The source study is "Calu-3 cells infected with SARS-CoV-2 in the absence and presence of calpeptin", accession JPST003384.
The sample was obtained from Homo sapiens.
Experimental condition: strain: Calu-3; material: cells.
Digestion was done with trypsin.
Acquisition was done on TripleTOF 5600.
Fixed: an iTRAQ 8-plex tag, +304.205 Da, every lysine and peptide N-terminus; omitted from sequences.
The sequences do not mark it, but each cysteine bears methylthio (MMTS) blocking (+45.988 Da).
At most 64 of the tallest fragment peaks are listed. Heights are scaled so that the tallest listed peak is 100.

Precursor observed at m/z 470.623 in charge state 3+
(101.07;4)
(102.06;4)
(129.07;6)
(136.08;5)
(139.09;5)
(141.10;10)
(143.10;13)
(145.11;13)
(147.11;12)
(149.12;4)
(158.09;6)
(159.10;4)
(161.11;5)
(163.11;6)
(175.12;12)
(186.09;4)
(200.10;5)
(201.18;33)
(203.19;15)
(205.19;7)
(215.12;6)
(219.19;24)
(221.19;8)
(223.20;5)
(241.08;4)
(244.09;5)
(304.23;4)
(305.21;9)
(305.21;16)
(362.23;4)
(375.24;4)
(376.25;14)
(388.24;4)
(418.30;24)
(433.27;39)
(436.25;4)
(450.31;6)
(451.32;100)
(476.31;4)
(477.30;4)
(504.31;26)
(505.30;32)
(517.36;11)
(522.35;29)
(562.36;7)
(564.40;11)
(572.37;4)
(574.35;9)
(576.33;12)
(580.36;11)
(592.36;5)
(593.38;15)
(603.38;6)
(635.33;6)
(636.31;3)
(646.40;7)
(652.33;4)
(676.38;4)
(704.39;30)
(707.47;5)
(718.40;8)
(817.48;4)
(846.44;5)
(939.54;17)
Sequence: AEAQIAAK
Confidence: very strong
PTMs: only the fixed ones
Calculated mass: 1408.8499 Da
Bonds covered: 7 of 7
Source protein: Aspartate aminotransferase, mitochondrial (GOT2, P00505)
Taxon: Homo sapiens
Observed mass: 1408.847 Da
Marked peaks: 451.32 (y1) | 522.35 (y2) | 593.38 (y3) | 376.25 (b1) | 505.30 (b2) | 576.33 (b3) | 704.39 (b4) | 817.48 (b5) | 477.30 (a2) | 101.07 (imm Q) | 305.21 (whole tag)